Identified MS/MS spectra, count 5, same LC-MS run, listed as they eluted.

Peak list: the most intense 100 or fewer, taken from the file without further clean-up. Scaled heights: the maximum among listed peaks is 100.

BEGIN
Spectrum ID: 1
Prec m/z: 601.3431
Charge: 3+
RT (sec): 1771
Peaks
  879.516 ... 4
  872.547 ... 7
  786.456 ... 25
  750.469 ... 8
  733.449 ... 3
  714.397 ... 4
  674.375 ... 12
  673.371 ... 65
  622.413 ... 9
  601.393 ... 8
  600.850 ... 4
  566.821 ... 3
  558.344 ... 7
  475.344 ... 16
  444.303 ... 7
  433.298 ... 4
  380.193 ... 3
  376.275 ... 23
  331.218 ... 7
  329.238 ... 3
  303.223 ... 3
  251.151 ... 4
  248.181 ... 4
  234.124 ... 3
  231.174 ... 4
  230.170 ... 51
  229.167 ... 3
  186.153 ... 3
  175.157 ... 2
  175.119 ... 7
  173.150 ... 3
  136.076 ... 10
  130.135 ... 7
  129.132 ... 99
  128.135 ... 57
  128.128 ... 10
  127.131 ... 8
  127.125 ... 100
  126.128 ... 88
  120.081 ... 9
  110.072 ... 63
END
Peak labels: 376.275 is y(1) +K[TMT6plex], 475.344 is y(2) +V, 622.413 is y(3) +F, 750.469 is y(4) +Q, 879.516 is y(5) +E, 331.218 is b(1) +[TMT6plex]-T, 444.303 is b(2) +I, 558.344 is b(3) +N, 673.371 is b(4) +D, 786.456 is b(5) +L, 733.449 is y(4)-17, 303.223 is a(1), 251.151 is LH internal, 380.193 is LHE internal, 110.072 is immonium H, 120.081 is immonium F, 230.170 is cleaved tag, 126.128 is tag reporter, 127.125 is tag reporter, 127.131 is tag reporter, 128.128 is tag reporter, 128.135 is tag reporter, 129.132 is tag reporter, 130.135 is tag reporter, 231.174 is cleaved tag iso1, 674.375 is b(4) iso1
Best candidate: [TMT6plex]-TINDLHEQFVK[TMT6plex] [0.99]
Mass error: -3.6 ppm | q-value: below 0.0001 | Protein: Synaptonemal complex protein 3 (sycp3, Q1RLP7) | Residues the ladder does not order: none

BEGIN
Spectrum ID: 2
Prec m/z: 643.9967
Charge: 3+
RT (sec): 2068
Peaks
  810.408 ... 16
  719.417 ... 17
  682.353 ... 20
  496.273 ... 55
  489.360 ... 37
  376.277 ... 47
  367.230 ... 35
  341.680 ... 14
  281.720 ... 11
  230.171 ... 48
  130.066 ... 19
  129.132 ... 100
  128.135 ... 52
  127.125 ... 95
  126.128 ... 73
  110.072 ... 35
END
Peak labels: 376.277 is y(1) +K[TMT6plex], 489.360 is y(2) +I, 719.417 is y(4) +DD, 367.230 is b(1) +[TMT6plex]-H, 496.273 is b(2) +E, 682.353 is b(3) +W, 341.680 is b(3)^2+, 810.408 is b(4) +Q, 110.072 is immonium H, 230.171 is cleaved tag, 126.128 is tag reporter, 127.125 is tag reporter, 128.135 is tag reporter, 129.132 is tag reporter
Best candidate: [TMT6plex]-HEWQVNGMDDIK[TMT6plex] [0.99]
Mass error: -7.1 ppm | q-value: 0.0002 | Protein: Cofilin-1 (cfl1, Q6TH32) | Residues the ladder does not order: V5-M8

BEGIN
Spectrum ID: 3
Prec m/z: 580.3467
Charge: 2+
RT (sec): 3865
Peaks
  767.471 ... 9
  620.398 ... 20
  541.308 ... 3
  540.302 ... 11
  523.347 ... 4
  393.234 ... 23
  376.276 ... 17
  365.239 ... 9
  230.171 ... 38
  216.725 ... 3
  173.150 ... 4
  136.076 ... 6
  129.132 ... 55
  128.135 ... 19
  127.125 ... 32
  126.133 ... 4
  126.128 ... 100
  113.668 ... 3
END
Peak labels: 376.276 is y(1) +K[TMT6plex], 620.398 is y(3) +MI, 540.302 is b(4), 230.171 is cleaved tag, 126.128 is tag reporter, 126.133 is tag reporter, 127.125 is tag reporter, 128.135 is tag reporter, 129.132 is tag reporter, 541.308 is b(4) iso1
Best candidate: [Acetyl]-MPRIMIK[TMT6plex] [0.90]
Mass error: -2.7 ppm | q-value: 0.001 | Protein: Cell division cycle 5-like protein isoform X1 (cdc5l, A0AC58HMF3) | Residues the ladder does not order: M1-I4, M5-I6

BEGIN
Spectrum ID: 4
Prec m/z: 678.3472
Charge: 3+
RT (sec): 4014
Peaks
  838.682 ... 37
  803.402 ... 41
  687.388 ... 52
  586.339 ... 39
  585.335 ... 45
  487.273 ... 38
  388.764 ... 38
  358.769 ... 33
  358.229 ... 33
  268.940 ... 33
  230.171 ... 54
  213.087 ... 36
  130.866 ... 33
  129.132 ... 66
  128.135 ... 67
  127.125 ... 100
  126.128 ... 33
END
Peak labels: 585.335 is y(5), 803.402 is y(7) +SM, 358.229 is b(1) +[TMT6plex]-Q, 487.273 is b(2) +E, 687.388 is b(4) +VT, 213.087 is PD internal, 230.171 is cleaved tag, 126.128 is tag reporter, 127.125 is tag reporter, 128.135 is tag reporter, 129.132 is tag reporter
Best candidate: [TMT6plex]-QEVTLDDLSSMPDVVR [0.90]
Mass error: -7.5 ppm | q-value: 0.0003 | Protein: Ubiquitin carboxyl-terminal hydrolase (usp5, Q1MT86) | Residues the ladder does not order: V3-T4, L5-S9, S10-M11, P12-R16

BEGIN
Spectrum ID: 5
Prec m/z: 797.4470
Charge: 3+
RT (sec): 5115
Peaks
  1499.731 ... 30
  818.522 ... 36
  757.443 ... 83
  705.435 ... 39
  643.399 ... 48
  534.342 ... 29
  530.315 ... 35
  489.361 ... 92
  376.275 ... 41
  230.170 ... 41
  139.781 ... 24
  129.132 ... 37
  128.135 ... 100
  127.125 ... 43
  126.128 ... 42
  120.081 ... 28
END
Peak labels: 376.275 is y(1) +K[TMT6plex], 489.361 is y(2) +I, 705.435 is y(4) +TD, 818.522 is y(5) +L, 530.315 is b(3) +[TMT6plex]-SVN, 643.399 is b(4) +L, 757.443 is b(5) +N, 120.081 is immonium F, 230.170 is cleaved tag, 126.128 is tag reporter, 127.125 is tag reporter, 128.135 is tag reporter, 129.132 is tag reporter
Best candidate: [TMT6plex]-SVNLNAQNNFQILTDIK[TMT6plex] [0.90]
Mass error: -7.5 ppm | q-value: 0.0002 | Protein: Complement C3a.1 precursor (c3a.1, A0A8M1P7C1) | Residues the ladder does not order: S1-N3, A6-I12, T14-D15

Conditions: Taxonomy: Danio rerio. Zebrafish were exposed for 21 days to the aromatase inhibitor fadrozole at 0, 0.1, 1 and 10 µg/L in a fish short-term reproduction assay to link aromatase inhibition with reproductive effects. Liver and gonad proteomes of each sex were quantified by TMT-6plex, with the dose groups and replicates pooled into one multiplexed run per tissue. Experimental condition: material: testis; time: 21 days exposure. The proteins had been digested by trypsin. The instrument used was Q Exactive.